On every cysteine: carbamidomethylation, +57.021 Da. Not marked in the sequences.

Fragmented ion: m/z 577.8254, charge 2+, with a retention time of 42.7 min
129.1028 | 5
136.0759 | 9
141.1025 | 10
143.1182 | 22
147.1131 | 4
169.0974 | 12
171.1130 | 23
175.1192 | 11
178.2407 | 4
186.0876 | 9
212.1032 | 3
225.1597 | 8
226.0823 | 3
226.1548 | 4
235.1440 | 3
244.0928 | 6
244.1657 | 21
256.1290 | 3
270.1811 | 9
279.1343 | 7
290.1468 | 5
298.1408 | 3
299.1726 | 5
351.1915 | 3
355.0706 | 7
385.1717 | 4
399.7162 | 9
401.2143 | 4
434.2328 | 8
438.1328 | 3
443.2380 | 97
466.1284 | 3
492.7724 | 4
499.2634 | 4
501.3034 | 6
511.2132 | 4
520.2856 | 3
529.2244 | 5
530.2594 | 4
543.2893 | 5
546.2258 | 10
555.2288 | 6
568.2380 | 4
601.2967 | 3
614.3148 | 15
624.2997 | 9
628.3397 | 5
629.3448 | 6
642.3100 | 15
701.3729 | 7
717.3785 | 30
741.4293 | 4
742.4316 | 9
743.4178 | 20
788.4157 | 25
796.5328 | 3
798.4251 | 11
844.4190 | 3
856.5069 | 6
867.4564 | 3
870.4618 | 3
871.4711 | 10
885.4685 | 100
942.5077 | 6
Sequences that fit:
1) GLVPASESGLPK, 0.99
Elemental formula: C51H87N13O17; Share of listed intensity explained: 59%; Bond coverage: 7 of 11; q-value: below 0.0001; Species: Moorella thermoacetica
Ion assignments:
129.1028 | 5 = y1-18
136.0759 | 9 = ?
141.1025 | 10 = int(PA-28)
143.1182 | 22 = a2
147.1131 | 4 = y1
169.0974 | 12 = int(PA)
171.1130 | 23 = b2
175.1192 | 11 = ?
178.2407 | 4 = ?
186.0876 | 9 = ?
212.1032 | 3 = ?
225.1597 | 8 = ?
226.0823 | 3 = ?
226.1548 | 4 = y2-18
235.1440 | 3 = ?
244.0928 | 6 = ?
244.1657 | 21 = y2
256.1290 | 3 = int(PAS)
270.1811 | 9 = b3
279.1343 | 7 = ?
290.1468 | 5 = ?
298.1408 | 3 = ?
299.1726 | 5 = ?
351.1915 | 3 = ?
355.0706 | 7 = ?
385.1717 | 4 = int(PASE)
399.7162 | 9 = ?
401.2143 | 4 = ?
434.2328 | 8 = y9-18(2+)
438.1328 | 3 = ?
443.2380 | 97 = y9(2+)
466.1284 | 3 = ?
492.7724 | 4 = y10(2+)
499.2634 | 4 = ?
501.3034 | 6 = y5
511.2132 | 4 = ?
520.2856 | 3 = ?
529.2244 | 5 = int(PASESG)
530.2594 | 4 = ?
543.2893 | 5 = ?
546.2258 | 10 = ?
555.2288 | 6 = ?
568.2380 | 4 = ?
601.2967 | 3 = ?
614.3148 | 15 = ?
624.2997 | 9 = ?
628.3397 | 5 = ?
629.3448 | 6 = ?
642.3100 | 15 = ?
701.3729 | 7 = ?
717.3785 | 30 = y7
741.4293 | 4 = ?
742.4316 | 9 = ?
743.4178 | 20 = ?
788.4157 | 25 = y8
796.5328 | 3 = ?
798.4251 | 11 = ?
844.4190 | 3 = ?
856.5069 | 6 = ?
867.4564 | 3 = y9-18
870.4618 | 3 = ?
871.4711 | 10 = ?
885.4685 | 100 = y9
942.5077 | 6 = ?
Further peaks fit a co-eluting peptide: GGPAEINLPER, 2+, precursor 576.80. Ions: y1 175.12, b3 212.10, y3 401.21, y5 628.34, y6 741.43

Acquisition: The biological source of the sample is Moorella thermoacetica ATCC 39073. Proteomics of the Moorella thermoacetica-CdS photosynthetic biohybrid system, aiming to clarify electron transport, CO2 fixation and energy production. Conditions of this sample: strain: ATCC 39073. The digesting enzyme was trypsin. Instrument used: Orbitrap Fusion Lumos. Fragmentation used: HCD.